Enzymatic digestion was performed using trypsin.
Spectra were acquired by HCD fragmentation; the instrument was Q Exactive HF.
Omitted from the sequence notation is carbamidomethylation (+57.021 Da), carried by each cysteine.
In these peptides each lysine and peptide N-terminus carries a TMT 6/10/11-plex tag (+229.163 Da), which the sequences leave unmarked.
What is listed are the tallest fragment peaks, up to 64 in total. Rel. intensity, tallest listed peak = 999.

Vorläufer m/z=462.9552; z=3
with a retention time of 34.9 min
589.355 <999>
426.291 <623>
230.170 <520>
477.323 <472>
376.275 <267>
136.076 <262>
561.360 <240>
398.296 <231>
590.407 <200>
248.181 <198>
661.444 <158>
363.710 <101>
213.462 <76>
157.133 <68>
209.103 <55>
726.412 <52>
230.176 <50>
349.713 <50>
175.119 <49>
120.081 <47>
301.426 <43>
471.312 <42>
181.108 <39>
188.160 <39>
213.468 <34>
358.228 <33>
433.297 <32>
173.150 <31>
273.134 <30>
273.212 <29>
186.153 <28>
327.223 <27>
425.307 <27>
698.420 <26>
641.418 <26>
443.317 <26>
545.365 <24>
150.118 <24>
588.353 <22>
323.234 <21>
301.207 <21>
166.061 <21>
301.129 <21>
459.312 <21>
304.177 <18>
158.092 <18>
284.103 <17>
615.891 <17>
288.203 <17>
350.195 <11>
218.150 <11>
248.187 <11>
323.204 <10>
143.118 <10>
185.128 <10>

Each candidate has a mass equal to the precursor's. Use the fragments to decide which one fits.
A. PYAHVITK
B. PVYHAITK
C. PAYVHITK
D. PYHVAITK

Answer: B
The b and y ion matches total 4 for A, 9 for B, 4 for C and 7 for D.

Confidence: very high, 99%
Matched peaks:
b3: 589.36
b2: 426.29
cleaved tag: 230.17
y2: 477.32
y1: 376.28
imm Y: 136.08
a3: 561.36
a2: 398.30
y3: 590.41
y4: 661.44
b4^2: 363.71
int(AI-28): 157.13
int(HA): 209.10
b4: 726.41
int(HA-28): 181.11
int(YH-28): 273.13
b1: 327.22
a4: 698.42
int(YH): 301.13
y2-18: 459.31
int(AI): 185.13